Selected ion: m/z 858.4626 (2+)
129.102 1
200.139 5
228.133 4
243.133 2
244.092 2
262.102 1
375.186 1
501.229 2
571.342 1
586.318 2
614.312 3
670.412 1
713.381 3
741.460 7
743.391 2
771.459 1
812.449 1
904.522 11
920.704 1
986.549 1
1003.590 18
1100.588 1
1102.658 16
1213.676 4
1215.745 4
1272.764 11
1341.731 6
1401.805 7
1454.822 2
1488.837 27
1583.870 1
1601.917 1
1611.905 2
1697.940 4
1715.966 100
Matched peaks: 262.102 = y2 +EN, 375.186 = y3 +L, 571.342 = b5, 670.412 = b6 +V, 771.459 = b7 +T, 986.549 = b9 +SQ, 1100.588 = b10 +N, 1213.676 = b11 +L, 1341.731 = b12 +Q, 1454.822 = b13 +L, 1583.870 = b14 +E, 244.092 = y2-H2O
Match: LDKLTVTSQNLQLEN 0.90
Mods: none
Calculated monoisotopic mass: 1714.9101 Da
Explained intensity: 9%
Bond coverage: 9 of 14
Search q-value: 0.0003
Order not fixed by the main ion series: L1-T5, S8-Q9
Likely co-fragmented peptide: NISEGLVVYPKVIER (2+), giving 228.133 = b2, 501.229 = b5, 614.312 = b6, 713.381 = b7, 741.460 = y6, 812.449 = b8, 904.522 = y7, 1003.590 = y8, 1102.658 = y9, 1215.745 = y10, 1272.764 = y11, 1401.805 = y12, 1488.837 = y13, 1601.917 = y14

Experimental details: Source species: Bos taurus. Cell lysis, BoLA-I depletion then BoLA-DR immunoaffinity capture (ILA-21), acid elution, RP-HPLC fractionation with odd/even pooling; nanoLC-MS/MS on PepMap C18, HCD top20 on Orbitrap Fusion Lumos or Q Exactive HF-X. No protease digestion was performed before the peptides were measured.